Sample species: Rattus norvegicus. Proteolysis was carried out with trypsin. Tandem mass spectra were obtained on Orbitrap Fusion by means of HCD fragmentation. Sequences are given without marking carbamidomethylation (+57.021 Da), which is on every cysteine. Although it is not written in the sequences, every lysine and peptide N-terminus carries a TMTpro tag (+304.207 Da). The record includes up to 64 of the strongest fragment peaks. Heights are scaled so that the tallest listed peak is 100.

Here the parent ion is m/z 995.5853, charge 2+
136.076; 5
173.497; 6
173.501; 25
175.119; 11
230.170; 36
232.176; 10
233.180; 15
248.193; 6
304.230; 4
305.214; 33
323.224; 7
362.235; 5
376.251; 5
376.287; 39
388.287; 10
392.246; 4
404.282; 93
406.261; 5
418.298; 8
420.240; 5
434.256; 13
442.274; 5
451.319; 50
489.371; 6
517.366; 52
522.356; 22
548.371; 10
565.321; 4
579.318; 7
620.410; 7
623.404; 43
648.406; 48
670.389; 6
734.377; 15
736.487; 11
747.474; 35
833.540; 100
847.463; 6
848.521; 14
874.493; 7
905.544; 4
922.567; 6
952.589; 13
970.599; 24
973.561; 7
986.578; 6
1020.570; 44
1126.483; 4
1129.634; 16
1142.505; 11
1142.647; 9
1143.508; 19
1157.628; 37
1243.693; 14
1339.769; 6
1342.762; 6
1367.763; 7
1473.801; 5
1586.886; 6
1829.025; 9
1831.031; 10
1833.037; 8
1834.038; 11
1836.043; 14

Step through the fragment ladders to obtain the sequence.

Precursor (2+) at m/z 995.5853: neutral mass 1989.156 Da.

y ions: C-terminus first, starting mass water plus a proton (19.018):
y1 451.319: +432.301 = K(+304.21)
y2 522.356: +71.037 = A
y3 623.404: +101.048 = T
y4 736.487: +113.083 = L/I
y5 833.540: +97.053 = P
y6 970.599: +137.059 = H
y8 1142.647: +172.048 = possibly D + G (order not shown)
y9 1243.693: +101.046 = T
y10 1342.762: +99.069 = V
y11 1473.801: +131.039 = M
y12 1586.886: +113.085 = L/I
Gap between the last y ion and the whole peptide (MH+): 403.28 = V with the terminal +304.21

b ladder, starting at 1.007 for a proton, read from the N-terminus:
b1 404.282: +403.275 = V with the terminal +304.21
b2 517.366: +113.084 = L/I
b3 648.406: +131.040 = M
b4 747.474: +99.068 = V
b5 848.521: +101.047 = T
b6 905.544: +57.023 = G
b7 1020.570: +115.026 = D
b8 1157.628: +137.058 = H
b10 1367.763: +210.135 = possibly L/I + P (order not shown)
Going from the last b ion to the whole peptide (MH+ minus water): 604.39 = a gap of unknown composition

With a calculated mass of 1989.158 Da, VIMVTGDHPITAK is the matched peptide. The steps do not tell L from I, so the letters chosen there are not shown by the ladders.

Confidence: 0.99
Annotation:
| m/z | ion |
|---|---|
| 305.214 | intact tag |
| 376.287 | a1 |
| 404.282 | b1 |
| 451.319 | y1 |
| 489.371 | a2 |
| 517.366 | b2 |
| 522.356 | y2 |
| 579.318 | b8^2+ |
| 620.410 | a3 |
| 623.404 | y3 |
| 648.406 | b3 |
| 736.487 | y4 |
| 747.474 | b4 |
| 833.540 | y5 |
| 848.521 | b5 |
| 905.544 | b6 |
| 952.589 | y6-H2O |
| 970.599 | y6 |
| 986.578 | precursor-H2O^2+ |
| 1020.570 | b7 |
| 1129.634 | a8 |
| 1142.647 | y8 |
| 1157.628 | b8 |
| 1243.693 | y9 |
| 1339.769 | a10 |
| 1342.762 | y10 |
| 1367.763 | b10 |
| 1473.801 | y11 |
| 1586.886 | y12 |